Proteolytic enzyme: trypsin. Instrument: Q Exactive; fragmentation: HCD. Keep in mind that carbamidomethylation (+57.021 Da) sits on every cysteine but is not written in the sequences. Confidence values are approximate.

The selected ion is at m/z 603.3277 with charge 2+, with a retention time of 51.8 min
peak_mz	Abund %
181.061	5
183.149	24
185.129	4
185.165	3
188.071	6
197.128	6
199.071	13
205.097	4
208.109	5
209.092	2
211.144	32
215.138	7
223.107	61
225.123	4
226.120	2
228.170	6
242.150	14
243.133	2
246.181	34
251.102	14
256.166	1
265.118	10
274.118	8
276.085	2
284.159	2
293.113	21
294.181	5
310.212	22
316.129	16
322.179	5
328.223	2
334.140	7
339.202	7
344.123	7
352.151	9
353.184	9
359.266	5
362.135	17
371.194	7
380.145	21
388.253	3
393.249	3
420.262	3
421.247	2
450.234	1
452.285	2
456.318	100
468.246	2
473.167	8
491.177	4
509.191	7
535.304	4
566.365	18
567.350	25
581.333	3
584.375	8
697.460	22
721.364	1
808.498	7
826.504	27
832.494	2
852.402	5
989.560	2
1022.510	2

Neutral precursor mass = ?
From (m/z − 1.00728) × 2 we get 1204.641 Da.

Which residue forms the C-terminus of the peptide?
Residue: lysine (K).

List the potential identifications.
[+42.0106]-SSYEIQPIVK 99%

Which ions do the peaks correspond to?
int. PI-CO = 183.149, b(2)-H2O = 199.071, int. PI = 211.144, int. EI-CO = 215.138, int. SY-CO = 223.107, int. EI-H2O = 225.123, int. QP = 226.120, y(2)-H2O = 228.170, int. IQ = 242.150, int. EI = 243.133, y(2) = 246.181, int. SY = 251.102, int. YE-CO = 265.118, int. YE = 293.113, int. PIV = 310.212, int. IQP = 339.202, a(3) = 352.151, int. EIQ-H2O = 353.184, y(3) = 359.266, b(3)-H2O = 362.135, int. EIQ = 371.194, b(3) = 380.145, int. IQPI = 452.285, y(4) = 456.318, int. EIQP = 468.246, b(4)-H2O = 491.177, b(4) = 509.191, y(5)-NH3 = 567.350, y(5) = 584.375, y(6) = 697.460, y(7)-H2O = 808.498, y(7) = 826.504, y(8) = 989.560
Probably co-isolated: LAAVMADAAAFR, 2+, precursor 603.82. Ions: b(2) = 185.129, b(3) = 256.166, y(7) = 721.364, y(8) = 852.402, y(10) = 1022.510